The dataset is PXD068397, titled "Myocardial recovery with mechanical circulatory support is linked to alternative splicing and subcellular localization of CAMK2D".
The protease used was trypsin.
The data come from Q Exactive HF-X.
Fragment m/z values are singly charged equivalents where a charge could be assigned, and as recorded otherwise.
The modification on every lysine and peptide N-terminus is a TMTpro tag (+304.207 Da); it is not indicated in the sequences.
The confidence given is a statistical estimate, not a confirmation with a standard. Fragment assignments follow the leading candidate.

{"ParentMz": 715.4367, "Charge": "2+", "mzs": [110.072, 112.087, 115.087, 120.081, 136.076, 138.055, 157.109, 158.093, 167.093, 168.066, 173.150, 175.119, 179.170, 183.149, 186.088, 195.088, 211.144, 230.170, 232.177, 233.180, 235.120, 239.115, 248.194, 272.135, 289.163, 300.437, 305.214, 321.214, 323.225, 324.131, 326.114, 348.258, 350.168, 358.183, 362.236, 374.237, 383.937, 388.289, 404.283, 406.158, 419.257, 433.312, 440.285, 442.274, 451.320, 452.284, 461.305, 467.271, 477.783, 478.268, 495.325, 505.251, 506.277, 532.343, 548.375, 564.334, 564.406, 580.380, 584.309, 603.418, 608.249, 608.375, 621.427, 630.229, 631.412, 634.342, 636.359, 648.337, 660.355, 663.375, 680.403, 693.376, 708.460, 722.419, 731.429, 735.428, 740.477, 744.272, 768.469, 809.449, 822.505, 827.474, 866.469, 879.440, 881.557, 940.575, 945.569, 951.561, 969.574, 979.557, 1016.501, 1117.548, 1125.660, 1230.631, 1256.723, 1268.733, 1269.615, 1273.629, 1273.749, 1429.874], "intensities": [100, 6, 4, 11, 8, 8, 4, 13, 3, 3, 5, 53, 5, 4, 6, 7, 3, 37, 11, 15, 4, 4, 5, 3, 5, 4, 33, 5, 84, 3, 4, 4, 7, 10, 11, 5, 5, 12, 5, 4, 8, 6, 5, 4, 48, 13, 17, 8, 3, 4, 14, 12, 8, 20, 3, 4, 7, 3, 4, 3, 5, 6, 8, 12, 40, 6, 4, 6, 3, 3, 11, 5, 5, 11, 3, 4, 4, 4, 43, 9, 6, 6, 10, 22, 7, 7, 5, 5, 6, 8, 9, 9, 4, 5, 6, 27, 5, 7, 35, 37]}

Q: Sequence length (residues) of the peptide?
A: 8 residues.

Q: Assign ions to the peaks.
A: 451.320 = y1 +K, 564.406 = y2 +L, 621.427 = y3 +G, 708.460 = y4 +S, 822.505 = y5 +N, 969.574 = y6 +F, 362.236 = b1 +G, 461.305 = b2 +V, 608.375 = b3 +F, 722.419 = b4 +N, 809.449 = b5 +S, 866.469 = b6 +G, 979.557 = b7 +L, 603.418 = y3-H2O, 951.561 = y6-H2O, 433.312 = a2, 580.380 = a3, 1429.874 = precursor, 120.081 = Imm-F, 305.214 = tag ion

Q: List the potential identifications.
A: {"GVFNSGLK": "confident"}